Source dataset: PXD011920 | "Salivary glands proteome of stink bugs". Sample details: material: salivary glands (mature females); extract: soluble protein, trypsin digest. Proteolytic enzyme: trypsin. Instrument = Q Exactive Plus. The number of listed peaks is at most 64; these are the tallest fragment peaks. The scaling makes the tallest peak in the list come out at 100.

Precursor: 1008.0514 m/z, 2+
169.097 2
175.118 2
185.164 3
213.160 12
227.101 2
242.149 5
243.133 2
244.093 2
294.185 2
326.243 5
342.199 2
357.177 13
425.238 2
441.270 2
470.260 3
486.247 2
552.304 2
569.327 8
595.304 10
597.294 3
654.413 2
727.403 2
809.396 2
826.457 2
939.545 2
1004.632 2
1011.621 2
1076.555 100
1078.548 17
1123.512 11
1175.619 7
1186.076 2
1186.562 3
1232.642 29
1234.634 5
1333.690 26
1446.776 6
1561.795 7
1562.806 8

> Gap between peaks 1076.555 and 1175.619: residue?
Gap: 99.064 | Match: valine (V) | Residue mass: 99.068

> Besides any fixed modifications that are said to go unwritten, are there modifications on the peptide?
No modifications to list.

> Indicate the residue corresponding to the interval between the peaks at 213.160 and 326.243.
The residue matching the gap of 113.083 is leucine or isoleucine (L/I), residue mass 113.084.

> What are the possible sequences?
VLLQDLTGVPAVVDFAAMR
Probability correct: 95%
Other contenders: n/a

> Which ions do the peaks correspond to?
internal-PA at 169.097, y1 at 175.118, a2 at 185.164, b2 at 213.160, internal-LQ at 242.149, internal-QD at 244.093, b3 at 326.243, internal-LQD at 357.177, internal-LLQD at 470.260, b5-NH3 at 552.304, b5 at 569.327, y5 at 595.304, y7 at 809.396, b9 at 939.545, y10 at 1076.555, y11 at 1175.619, y12 at 1232.642, y13 at 1333.690, y14 at 1446.776, y15 at 1561.795, y15 iso1 at 1562.806

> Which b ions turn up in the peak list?
b2, b3, b5 and b9.

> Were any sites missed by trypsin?
It has none.

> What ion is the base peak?
m/z 1076.555: y10, the last 10 residues (PAVVDFAAMR), charge 1+.

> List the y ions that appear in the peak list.
y1, y5, y7, y10, y11, y12, y13, y14 and y15.